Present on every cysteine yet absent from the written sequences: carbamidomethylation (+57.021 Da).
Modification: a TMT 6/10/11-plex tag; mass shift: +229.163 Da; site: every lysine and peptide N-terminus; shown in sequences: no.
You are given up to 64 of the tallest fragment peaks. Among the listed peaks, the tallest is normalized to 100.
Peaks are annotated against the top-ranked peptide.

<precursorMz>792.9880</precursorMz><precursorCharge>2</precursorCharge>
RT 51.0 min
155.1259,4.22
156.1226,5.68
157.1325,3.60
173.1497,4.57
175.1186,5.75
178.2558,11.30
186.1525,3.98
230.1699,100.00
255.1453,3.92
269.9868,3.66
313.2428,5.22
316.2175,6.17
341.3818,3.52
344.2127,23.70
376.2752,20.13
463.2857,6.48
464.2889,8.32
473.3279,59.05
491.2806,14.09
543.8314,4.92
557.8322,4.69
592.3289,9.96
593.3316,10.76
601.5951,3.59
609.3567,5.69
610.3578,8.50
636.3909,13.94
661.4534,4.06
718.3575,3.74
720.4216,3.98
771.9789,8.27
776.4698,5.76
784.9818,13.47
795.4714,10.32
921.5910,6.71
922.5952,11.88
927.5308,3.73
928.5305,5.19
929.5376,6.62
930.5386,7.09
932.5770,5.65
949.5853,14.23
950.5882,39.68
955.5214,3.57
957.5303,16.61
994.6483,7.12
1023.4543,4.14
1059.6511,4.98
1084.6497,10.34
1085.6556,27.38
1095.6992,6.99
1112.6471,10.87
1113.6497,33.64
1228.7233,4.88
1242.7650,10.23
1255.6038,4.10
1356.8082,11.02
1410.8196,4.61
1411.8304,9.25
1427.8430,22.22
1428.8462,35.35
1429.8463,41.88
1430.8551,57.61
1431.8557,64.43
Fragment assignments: 230.1699 (whole tag) | 316.2175 (a(1)) | 344.2127 (b(1)) | 376.2752 (y(1)) | 463.2857 (a(2)) | 473.3279 (y(2)) | 491.2806 (b(2)) | 592.3289 (b(3)) | 636.3909 (y(3)) | 921.5910 (a(4)) | 949.5853 (b(4)) | 1084.6497 (a(5)) | 1112.6471 (b(5))
ID: NFTKYPK
Confidence: almost certain, 99%
Molecular formula: C67[13C]12H124N13[15N]3O17 | Monoisotopic mass: 1583.9644 Da | Mass error: -1.9 ppm | Matched intensity: 33% | Observed mass: 1583.961 Da | Residues the ladder does not order: none

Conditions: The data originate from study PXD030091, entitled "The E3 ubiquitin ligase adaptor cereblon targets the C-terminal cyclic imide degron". Species listed for the study: Homo sapiens and Bos taurus. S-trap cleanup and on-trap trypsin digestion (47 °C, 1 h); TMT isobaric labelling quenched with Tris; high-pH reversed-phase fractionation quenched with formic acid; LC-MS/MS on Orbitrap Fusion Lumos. Sample details: strain: MM.1S; material: cells. The protease used was trypsin. Recorded with HCD fragmentation (instrument: Orbitrap Fusion Lumos).